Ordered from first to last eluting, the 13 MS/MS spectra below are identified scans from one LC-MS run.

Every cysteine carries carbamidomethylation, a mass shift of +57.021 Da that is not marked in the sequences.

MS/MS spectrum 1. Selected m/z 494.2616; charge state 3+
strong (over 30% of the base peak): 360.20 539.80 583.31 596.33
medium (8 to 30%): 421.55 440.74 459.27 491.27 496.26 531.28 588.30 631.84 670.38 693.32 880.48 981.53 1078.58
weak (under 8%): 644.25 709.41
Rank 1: FAPSPTGNLHVGGAR
Confidence: near certain
Modified residues: none; Monoisotopic mass: 1479.7583 Da; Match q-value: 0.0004
Ions assigned: 360.20 [y(4)], 459.27 [y(5)], 596.33 [y(6)], 709.41 [y(7)], 880.48 [y(9)], 440.74 [y(9)++], 981.53 [y(10)], 491.27 [y(10)++], 1078.58 [y(11)], 539.80 [y(11)++], 583.31 [y(12)++], 631.84 [y(13)++], 531.28 [y(11)-NH3++]

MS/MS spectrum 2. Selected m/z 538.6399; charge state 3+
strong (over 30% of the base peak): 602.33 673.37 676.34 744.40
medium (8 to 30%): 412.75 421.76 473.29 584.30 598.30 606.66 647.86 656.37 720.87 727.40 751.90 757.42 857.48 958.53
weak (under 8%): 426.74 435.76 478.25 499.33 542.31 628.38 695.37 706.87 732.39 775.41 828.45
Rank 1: RKEIETLAAENLAR
Confidence: very likely
Modified residues: none; Monoisotopic mass: 1612.8897 Da; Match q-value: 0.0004
Ions assigned: 473.29 [y(4)], 602.33 [y(5)], 673.37 [y(6)], 744.40 [y(7)], 857.48 [y(8)], 958.53 [y(9)], 656.37 [b(5)], 757.42 [b(6)], 435.76 [b(7)++], 426.74 [b(7)-H2O++], 628.38 [a(5)]

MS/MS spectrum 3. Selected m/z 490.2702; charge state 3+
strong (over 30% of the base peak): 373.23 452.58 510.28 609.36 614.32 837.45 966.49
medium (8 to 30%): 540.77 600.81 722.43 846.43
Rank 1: IKFNEDLVHPTR
Confidence: near certain
Modified residues: none; Monoisotopic mass: 1467.7834 Da; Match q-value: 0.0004; Species: Arabidopsis thaliana
Ions assigned: 373.23 [y(3)], 510.28 [y(4)], 609.36 [y(5)], 722.43 [y(6)], 837.45 [y(7)], 966.49 [y(8)], 540.77 [y(9)++], 614.32 [y(10)++]

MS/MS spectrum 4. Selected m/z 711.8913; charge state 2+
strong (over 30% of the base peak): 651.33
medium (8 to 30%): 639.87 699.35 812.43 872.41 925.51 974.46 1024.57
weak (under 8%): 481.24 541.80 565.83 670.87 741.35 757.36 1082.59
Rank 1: NGQVVLLGSAPDPR
Confidence: very likely
Modified residues: none; Monoisotopic mass: 1421.7627 Da; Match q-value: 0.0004
Ions assigned: 699.35 [y(7)], 812.43 [y(8)], 925.51 [y(9)], 1024.57 [y(10)], 481.24 [b(5)-NH3]

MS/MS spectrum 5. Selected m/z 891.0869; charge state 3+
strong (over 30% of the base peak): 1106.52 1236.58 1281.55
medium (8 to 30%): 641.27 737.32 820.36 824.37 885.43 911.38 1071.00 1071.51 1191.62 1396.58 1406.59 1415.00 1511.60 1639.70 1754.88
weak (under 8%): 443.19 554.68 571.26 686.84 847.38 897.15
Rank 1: QAPYAGAFLLKDDPSADSSSSTDAEK
Confidence: very likely
Modified residues: none; Monoisotopic mass: 2670.2297 Da; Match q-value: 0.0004
Ions assigned: 737.32 [y(7)], 824.37 [y(8)], 911.38 [y(9)], 1281.55 [y(13)], 641.27 [y(13)++], 1396.58 [y(14)], 1511.60 [y(15)], 1639.70 [y(16)], 820.36 [y(16)++], 1071.00 [y(21)++], 1106.52 [y(22)++], 1236.58 [y(24)++], 443.19 [b(4)-NH3], 686.84 [b(13)-H2O++]

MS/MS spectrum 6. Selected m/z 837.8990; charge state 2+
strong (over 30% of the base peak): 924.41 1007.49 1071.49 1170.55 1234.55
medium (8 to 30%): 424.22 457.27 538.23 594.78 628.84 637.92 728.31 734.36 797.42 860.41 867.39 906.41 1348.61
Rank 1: ALAANYFGSEESM[Oxidation]LR
Confidence: very likely
Modified residues: oxidation on M13; Monoisotopic mass: 1673.7719 Da; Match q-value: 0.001
Ions assigned: 867.39 [y(7)], 924.41 [y(8)], 1071.49 [y(9)], 1234.55 [y(10)], 906.41 [y(8)-H2O], 1007.49 [y(9)-CH4SO], 1170.55 [y(10)-CH4SO], 424.22 [b(5)-NH3], 734.36 [b(7)-NH3]

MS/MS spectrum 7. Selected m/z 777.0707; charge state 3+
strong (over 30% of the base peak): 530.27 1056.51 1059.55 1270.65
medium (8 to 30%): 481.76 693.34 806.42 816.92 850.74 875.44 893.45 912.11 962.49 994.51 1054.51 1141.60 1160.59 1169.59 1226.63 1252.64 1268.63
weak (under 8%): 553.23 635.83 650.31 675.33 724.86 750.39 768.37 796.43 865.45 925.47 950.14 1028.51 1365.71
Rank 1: RSYANTISYLTPPAENAGLYK
Confidence: very likely
Modified residues: none; Monoisotopic mass: 2328.1750 Da; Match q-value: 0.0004
Ions assigned: 865.45 [y(8)], 962.49 [y(9)], 481.76 [y(9)++], 1059.55 [y(10)], 530.27 [y(10)++], 1160.59 [y(11)], 693.34 [b(6)], 806.42 [b(7)], 893.45 [b(8)], 1056.51 [b(9)], 1169.59 [b(10)], 1270.65 [b(11)], 635.83 [b(11)++], 925.47 [b(17)++], 675.33 [b(6)-H2O], 875.44 [b(8)-H2O], 1252.64 [b(11)-H2O], 1141.60 [a(10)]

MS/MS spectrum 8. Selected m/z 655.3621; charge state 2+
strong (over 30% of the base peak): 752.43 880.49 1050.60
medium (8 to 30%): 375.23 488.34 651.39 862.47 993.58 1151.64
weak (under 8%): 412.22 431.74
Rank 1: SATGLQTYLLSR
Confidence: near certain
Modified residues: none; Monoisotopic mass: 1308.7038 Da; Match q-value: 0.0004
Ions assigned: 651.39 [y(5)], 752.43 [y(6)], 880.49 [y(7)], 993.58 [y(8)], 1050.60 [y(9)], 1151.64 [y(10)], 431.74 [y(7)-H2O++], 412.22 [b(5)-H2O]

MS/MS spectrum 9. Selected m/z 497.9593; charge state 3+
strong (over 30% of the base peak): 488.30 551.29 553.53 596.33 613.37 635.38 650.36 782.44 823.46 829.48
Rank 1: KKLEGGPFFDLLK
Confidence: very likely
Modified residues: none; Monoisotopic mass: 1490.8497 Da; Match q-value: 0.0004
Ions assigned: 488.30 [y(4)], 635.38 [y(5)], 782.44 [y(6)], 613.37 [b(6)], 596.33 [b(6)-NH3], 551.29 [b(10)-H2O++]

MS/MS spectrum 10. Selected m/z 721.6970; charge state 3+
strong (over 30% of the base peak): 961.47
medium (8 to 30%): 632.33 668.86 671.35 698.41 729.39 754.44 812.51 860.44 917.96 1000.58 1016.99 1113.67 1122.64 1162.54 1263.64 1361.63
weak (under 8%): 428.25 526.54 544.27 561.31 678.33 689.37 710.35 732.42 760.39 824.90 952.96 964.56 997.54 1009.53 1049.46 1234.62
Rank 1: LQSDFDDRLAELAQSQAQK
Confidence: very likely
Modified residues: none; Monoisotopic mass: 2162.0604 Da; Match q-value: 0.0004
Ions assigned: 561.31 [y(5)], 689.37 [y(6)], 760.39 [y(7)], 729.39 [y(13)++], 860.44 [y(15)++], 917.96 [y(16)++], 961.47 [y(17)++], 544.27 [y(5)-NH3], 671.35 [y(6)-H2O], 952.96 [y(17)-NH3++], 1016.99 [y(18)-NH3++]

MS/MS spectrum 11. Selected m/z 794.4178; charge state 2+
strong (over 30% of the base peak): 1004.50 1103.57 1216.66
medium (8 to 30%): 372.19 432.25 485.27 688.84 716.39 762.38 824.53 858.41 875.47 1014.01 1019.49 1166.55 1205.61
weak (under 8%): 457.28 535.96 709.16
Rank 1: SGVQLVELSNEIGSR
Confidence: very likely
Modified residues: none; Monoisotopic mass: 1586.8264 Da; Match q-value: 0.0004
Ions assigned: 432.25 [y(4)], 762.38 [y(7)], 875.47 [y(8)], 1004.50 [y(9)], 1103.57 [y(10)], 1216.66 [y(11)], 372.19 [b(4)], 485.27 [b(5)], 858.41 [y(8)-NH3], 457.28 [a(5)]

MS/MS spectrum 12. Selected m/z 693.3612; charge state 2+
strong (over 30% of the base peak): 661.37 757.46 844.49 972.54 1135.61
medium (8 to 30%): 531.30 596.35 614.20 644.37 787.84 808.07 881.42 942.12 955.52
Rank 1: SYYQSLIENLR
Confidence: near certain
Modified residues: none; Monoisotopic mass: 1384.6987 Da; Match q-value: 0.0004
Ions assigned: 531.30 [y(4)], 644.37 [y(5)], 757.46 [y(6)], 844.49 [y(7)], 972.54 [y(8)], 1135.61 [y(9)], 955.52 [y(8)-NH3]

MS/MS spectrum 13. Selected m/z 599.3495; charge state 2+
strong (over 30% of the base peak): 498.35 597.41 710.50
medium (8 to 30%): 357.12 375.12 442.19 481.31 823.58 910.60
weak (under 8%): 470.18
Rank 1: DGDSILVPIIR
Confidence: very likely
Modified residues: none; Monoisotopic mass: 1196.6765 Da; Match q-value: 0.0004
Ions assigned: 597.41 [y(5)], 710.50 [y(6)], 823.58 [y(7)], 910.60 [y(8)], 375.12 [b(4)], 481.31 [y(4)-NH3], 470.18 [b(5)-H2O]

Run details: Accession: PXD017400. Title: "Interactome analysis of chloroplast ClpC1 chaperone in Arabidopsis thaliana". Organism of origin: Arabidopsis thaliana. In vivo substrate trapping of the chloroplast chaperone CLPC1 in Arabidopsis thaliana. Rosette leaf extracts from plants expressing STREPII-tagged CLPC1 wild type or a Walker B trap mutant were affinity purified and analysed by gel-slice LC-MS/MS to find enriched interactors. The sample: material: rosette leaf, StrepTactin affinity eluate. Digestion protease: trypsin. The mass spectrometer was Q Exactive.